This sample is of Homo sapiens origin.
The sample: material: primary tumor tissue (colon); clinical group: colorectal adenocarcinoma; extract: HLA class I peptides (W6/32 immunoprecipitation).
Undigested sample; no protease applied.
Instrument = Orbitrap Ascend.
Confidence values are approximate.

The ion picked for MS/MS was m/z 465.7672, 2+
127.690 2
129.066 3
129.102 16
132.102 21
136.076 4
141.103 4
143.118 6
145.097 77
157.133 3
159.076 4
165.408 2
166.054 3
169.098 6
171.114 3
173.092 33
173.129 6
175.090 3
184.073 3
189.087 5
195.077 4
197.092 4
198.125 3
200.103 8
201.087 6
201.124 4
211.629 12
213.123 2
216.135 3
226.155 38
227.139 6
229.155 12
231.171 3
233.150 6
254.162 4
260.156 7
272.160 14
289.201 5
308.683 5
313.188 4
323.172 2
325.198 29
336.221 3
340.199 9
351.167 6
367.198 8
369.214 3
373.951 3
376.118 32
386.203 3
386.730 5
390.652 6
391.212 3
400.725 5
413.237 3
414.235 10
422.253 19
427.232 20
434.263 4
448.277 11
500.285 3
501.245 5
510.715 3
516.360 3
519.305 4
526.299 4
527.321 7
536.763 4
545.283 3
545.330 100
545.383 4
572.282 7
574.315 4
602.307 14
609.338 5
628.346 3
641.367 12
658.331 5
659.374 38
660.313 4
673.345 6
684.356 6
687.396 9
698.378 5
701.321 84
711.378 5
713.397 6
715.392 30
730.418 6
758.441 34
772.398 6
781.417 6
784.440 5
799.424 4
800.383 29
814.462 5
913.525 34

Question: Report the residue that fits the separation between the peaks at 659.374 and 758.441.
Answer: The spacing comes out at 99.067. That corresponds to valine (V), residue mass 99.068.

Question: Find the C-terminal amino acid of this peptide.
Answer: Leucine or isoleucine, i.e. L/I.

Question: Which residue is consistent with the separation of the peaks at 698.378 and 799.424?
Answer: The observed gap, 101.046, agrees with the residue mass of threonine (T), 101.048.

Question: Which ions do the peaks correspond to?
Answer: 545.330 y5, 145.097 a2, 659.374 y6, 758.441 y7, 173.092 b2, 132.102 y1, 427.232 int(NPKS), 272.160 b3, 641.367 y6-H2O, 448.277 y4, 414.235 int(PKST), 340.199 int(NPK), 527.321 y5-H2O, 233.150 y2, 781.417 b8-H2O, 698.378 b7, 799.424 b8, 313.188 int(PKS), 386.203 b4, 391.212 b8-H2O²⁺

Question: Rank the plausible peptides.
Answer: TAVNPKSTL
Estimated probability: 0.99
Close rivals: n/a

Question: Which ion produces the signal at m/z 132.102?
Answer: Ion: y1. m/z: 132.102. Corresponds to the last residue (L), charge 1+.

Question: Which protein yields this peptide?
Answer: NHS-like protein 2 (NHSL2, Q5HYW2), residues 272 to 280.

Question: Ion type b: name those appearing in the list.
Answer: b2, b3, b4, b7 and b8.